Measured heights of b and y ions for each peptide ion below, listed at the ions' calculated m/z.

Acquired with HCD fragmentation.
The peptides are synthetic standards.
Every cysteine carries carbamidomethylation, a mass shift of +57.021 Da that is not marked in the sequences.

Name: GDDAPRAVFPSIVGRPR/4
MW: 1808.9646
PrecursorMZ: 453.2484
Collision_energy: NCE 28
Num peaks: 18
173.056 11 b2
288.083 7 b3
294.515 8 y8^3
343.538 2 y9^3
349.227 1 y6^2
392.743 5 y7^2
441.269 43 y8^2
452.274 1 y12^3
484.625 46 y13^3
485.294 12 y4
508.304 38 y14^3
514.804 12 y9^2
546.646 100 y15^3
584.363 1 y5
584.988 5 y16^3
599.856 1 y11^2
683.311 1 b7
782.379 4 b8

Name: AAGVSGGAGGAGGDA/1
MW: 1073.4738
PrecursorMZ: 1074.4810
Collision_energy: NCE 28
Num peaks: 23
200.103 5 b3
299.171 9 b4
319.125 11 y4
386.203 6 b5
390.162 12 y5
443.225 4 b6
447.183 20 y6
500.246 26 b7
504.205 71 y7
571.283 48 b8
575.242 45 y8
628.305 28 b9
632.263 51 y9
685.326 44 b10
689.285 88 y10
756.363 68 b11
776.317 100 y11
813.385 26 b12
870.406 12 b13
875.385 9 y12
932.407 40 y13
985.433 37 b14
1003.444 6 y14

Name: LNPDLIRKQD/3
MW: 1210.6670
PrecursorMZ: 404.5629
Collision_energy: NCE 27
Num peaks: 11
134.045 2 y1
228.134 14 b2
262.103 2 y2
386.737 9 y6^2
444.251 7 y7^2
492.777 100 y8^2
546.299 4 y4
549.799 14 y9^2
659.383 7 y5
772.468 9 y6
887.495 11 y7

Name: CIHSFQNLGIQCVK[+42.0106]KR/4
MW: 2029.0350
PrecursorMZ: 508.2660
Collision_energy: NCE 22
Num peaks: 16
175.119 2 y1
381.894 2 y9^3
387.174 8 b6^2
411.181 1 b3
430.742 4 y6^2
444.195 14 b7^2
500.737 8 b8^2
515.795 100 y8^2
529.248 1 b9^2
572.337 15 y9^2
586.314 2 y14^3
629.358 24 y10^2
645.281 2 b5
693.388 2 y11^2
773.340 4 b6
887.383 13 b7

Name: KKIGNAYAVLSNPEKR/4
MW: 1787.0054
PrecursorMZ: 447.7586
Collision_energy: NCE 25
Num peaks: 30
129.102 5 b2^2
175.119 2 y1
265.158 12 y4^2
303.214 6 y2
306.695 4 b6^2
314.850 5 y8^3
322.180 2 y5^2
338.529 1 y9^3
388.227 11 b7^2
392.884 8 y10^3
422.238 43 y7^2
423.745 6 b8^2
432.257 1 y3
471.772 51 y8^2
473.279 11 b9^2
507.291 100 y9^2
529.309 20 y4
529.821 4 b10^2
541.346 2 b5
553.977 4 y15^3
573.338 2 b11^2
588.822 25 y10^2
612.383 8 b6
624.341 2 y11^2
630.359 2 b12^2
643.352 4 y5
730.384 10 y6
775.446 2 b7
843.468 6 y7
846.483 2 b8

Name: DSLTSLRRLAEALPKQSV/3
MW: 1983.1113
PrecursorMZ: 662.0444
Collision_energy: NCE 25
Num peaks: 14
118.086 4 y1
205.118 14 y2
316.150 6 b3
333.177 13 y3
465.262 3 b8^2
557.322 7 b10^2
558.325 7 y5
621.844 6 b11^2
657.362 13 b12^2
713.904 55 b13^2
762.431 3 b14^2
826.478 100 b15^2
834.991 1 y15^2
890.507 14 b16^2

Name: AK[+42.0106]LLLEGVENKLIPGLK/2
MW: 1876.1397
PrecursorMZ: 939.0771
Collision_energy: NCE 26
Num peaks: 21
147.113 4 y1
242.150 16 b2
355.234 25 b3
414.271 100 y4
468.318 13 b4
527.355 3 y5
581.402 4 b5
705.422 4 y13^2
710.445 5 b6
761.964 10 y14^2
818.506 16 y15^2
866.024 3 b16^2
866.535 4 b8
882.577 5 y8
1011.620 4 y9
1167.710 30 y11
1296.752 22 y12
1350.799 10 b12
1409.836 15 y13
1463.883 58 b13
1522.920 4 y14

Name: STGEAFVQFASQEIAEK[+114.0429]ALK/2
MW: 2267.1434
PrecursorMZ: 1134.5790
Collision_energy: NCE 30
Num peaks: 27
147.113 5 y1
260.197 9 y2
331.234 19 y3
375.151 11 b4
446.188 21 b5
573.372 30 y4
593.257 38 b6
692.325 28 b7
702.414 21 y5
724.891 6 y12^2
773.452 53 y6
788.920 8 y13^2
820.384 23 b8
886.536 29 y7
911.989 9 y15^2
947.507 8 y16^2
967.452 20 b9
1015.578 31 y8
1038.489 12 b10
1040.539 12 y18^2
1143.637 26 y9
1230.669 92 y10
1301.706 87 y11
1448.774 100 y12
1576.833 74 y13
1675.901 39 y14
1822.970 12 y15

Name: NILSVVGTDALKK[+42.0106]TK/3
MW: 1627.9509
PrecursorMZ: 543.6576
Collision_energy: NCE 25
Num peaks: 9
228.134 15 b2
341.218 4 b3
502.293 5 y9^2
551.827 13 y10^2
601.361 8 y11^2
644.877 36 y12^2
701.419 100 y13^2
1003.578 4 y9
1102.647 2 y10

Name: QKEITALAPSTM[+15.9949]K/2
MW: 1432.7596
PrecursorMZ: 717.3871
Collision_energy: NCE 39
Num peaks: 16
147.113 16 y1
257.161 12 b2
294.148 24 y2
386.203 39 b3
395.196 19 y3
468.247 3 y9^2
499.287 3 b4
579.281 100 y5
600.335 1 b5
650.318 26 y6
653.358 9 y12^2
763.402 7 y7
834.439 9 y8
935.487 12 y9
1048.571 3 y10
1177.613 3 y11